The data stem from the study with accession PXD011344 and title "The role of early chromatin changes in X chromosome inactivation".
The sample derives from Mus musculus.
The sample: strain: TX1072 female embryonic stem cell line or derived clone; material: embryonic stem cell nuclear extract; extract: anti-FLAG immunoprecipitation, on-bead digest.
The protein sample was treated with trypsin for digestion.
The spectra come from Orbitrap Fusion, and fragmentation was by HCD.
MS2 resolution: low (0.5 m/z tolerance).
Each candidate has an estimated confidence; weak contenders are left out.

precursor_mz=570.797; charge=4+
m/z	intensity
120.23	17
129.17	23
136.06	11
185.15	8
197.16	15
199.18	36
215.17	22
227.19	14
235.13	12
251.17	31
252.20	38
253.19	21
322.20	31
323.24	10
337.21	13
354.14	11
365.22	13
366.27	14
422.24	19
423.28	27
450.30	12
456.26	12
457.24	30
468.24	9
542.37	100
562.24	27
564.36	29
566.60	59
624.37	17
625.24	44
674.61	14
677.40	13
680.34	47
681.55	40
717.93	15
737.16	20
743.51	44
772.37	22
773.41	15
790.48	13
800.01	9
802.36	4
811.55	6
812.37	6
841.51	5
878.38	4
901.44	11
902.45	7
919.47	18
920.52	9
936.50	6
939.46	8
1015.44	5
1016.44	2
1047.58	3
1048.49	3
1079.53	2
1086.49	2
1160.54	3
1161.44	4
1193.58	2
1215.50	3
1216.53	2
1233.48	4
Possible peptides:
#1 EIERDFENAEKELLNFRK | 99%
PTMs: none | Protein match: Coiled-coil domain-containing protein 160 (Ccdc160, Q3UYG1) | Order taken from the database: E3-D5, F6-N8, A9-E10, K11-L13, F16-K18
Marked peaks: p-H2O++++ at 566.60; y16+++ at 680.34; b5-H2O at 625.24; b5++ at 322.20; y4 at 564.36; y1-H2O at 129.17; b6-H2O or y6-H2O at 772.37; a2 at 215.17; b12-H2O++ or y12-H2O++ at 737.16; y7 or b7 at 919.47; Imm-F at 120.23; y10++ at 624.37; y17+++ at 717.93; y5 at 677.40; y6 or b6 at 790.48; y3 at 450.30; b3-H2O at 354.14; b7-H2O or y7-H2O at 901.44; b8-H2O at 1015.44; b13++ at 802.36; b10 at 1233.48; y8 at 1047.58; b10-H2O at 1215.50; y8 isotope at 1048.49; b9-H2O at 1086.49